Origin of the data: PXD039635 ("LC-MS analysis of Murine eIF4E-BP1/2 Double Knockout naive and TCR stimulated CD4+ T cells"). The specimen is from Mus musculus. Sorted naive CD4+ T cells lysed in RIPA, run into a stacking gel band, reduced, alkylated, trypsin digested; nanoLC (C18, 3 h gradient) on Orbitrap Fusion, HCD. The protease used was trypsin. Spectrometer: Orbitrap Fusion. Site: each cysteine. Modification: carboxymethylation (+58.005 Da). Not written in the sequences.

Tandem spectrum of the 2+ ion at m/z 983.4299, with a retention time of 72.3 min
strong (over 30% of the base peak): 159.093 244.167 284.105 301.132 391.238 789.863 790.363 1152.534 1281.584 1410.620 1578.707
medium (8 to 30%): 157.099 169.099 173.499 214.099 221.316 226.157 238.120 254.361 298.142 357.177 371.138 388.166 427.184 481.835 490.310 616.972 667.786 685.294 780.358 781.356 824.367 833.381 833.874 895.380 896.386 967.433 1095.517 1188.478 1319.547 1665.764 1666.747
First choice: WNSPAEEGLSDCEVFPK - 0.99
Theoretical neutral mass: 1964.8462 Da | Precursor mass error: -0.5 ppm | Bonds covered: 11 of 16 | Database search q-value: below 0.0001 | Neutral mass: 1964.845 Da | Stretches of unproven order: W1-N2, P4-A5, L9-S10, C12-E13, P16-K17
Matched peaks: 1152.534 [y10], 244.167 [y2], 790.363 [y14²⁺ isotope], 1578.707 [y14], 789.863 [y14²⁺], 1281.584 [y11], 284.105 [b2-NH3], 391.238 [y3], 301.132 [b2], 1410.620 [y12], 159.093 [Imm-W], 388.166 [b3], 1095.517 [y9], 824.367 [y15-H2O²⁺], 833.381 [y15²⁺], 371.138 [b3-NH3], 781.356 [y14-NH3²⁺], 427.184 [internal PAEE], 490.310 [y4], 896.386 [y7 isotope], 780.358 [y6], 895.380 [y7], 1665.764 [y15], 298.142 [internal PAE], 967.433 [b9-NH3], 226.157 [y2-H2O], 685.294 [b6], 169.099 [internal PA]